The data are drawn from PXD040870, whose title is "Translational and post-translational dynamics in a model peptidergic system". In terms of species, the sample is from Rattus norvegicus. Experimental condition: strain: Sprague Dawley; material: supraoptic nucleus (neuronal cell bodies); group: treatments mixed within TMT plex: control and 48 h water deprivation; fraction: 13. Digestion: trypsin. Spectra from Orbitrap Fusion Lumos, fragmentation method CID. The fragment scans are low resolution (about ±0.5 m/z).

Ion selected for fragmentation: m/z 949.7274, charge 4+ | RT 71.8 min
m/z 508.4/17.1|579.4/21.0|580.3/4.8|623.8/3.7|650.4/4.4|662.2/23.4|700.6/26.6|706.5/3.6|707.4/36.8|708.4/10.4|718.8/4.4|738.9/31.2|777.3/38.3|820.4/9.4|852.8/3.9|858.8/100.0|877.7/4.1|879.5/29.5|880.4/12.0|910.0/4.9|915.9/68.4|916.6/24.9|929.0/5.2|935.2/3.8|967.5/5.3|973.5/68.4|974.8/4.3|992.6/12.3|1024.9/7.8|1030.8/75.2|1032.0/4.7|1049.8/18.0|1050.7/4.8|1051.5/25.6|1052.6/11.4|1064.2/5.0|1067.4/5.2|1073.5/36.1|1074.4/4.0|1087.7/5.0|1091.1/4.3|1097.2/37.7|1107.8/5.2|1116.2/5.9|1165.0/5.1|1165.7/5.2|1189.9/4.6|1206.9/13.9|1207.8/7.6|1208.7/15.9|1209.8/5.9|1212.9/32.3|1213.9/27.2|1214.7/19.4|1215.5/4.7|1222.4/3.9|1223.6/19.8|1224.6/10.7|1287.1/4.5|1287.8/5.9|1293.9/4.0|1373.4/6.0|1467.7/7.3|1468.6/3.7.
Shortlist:
* [TMTpro]-QALEEK[TMTpro]EK[TMTpro]DDDDEDGDGDGDGAAGK[TMTpro]	very strong, 99%
PTMs: a TMTpro tag on the N-terminus, a TMTpro tag on K6, a TMTpro tag on K8 and a TMTpro tag on K25; Formula: C132[13C]28H255N33[15N]8O63; Error: +2.4 ppm; Intensity explained: 65%; Bonds covered: 11 of 24; Measured neutral mass: 3794.880 Da
Annotation:
508.4 → y2
579.4 → y3
580.3 → y3 isotope
650.4 → y4
707.4 → y5
708.4 → y5 isotope
777.3 → b12+++
820.4 → b13+++
858.8 → b14+++
879.5 → y7
880.4 → y7 isotope
915.9 → b16+++
973.5 → b18+++
992.6 → b9++
1030.8 → b20+++
1051.5 → y9
1052.6 → y9 isotope
1073.5 → b22+++
1097.2 → b23+++
1107.8 → b11++
1223.6 → y11
1224.6 → y11 isotope
1287.1 → b14++
1373.4 → b16++
1467.7 → y13
1468.6 → y13 isotope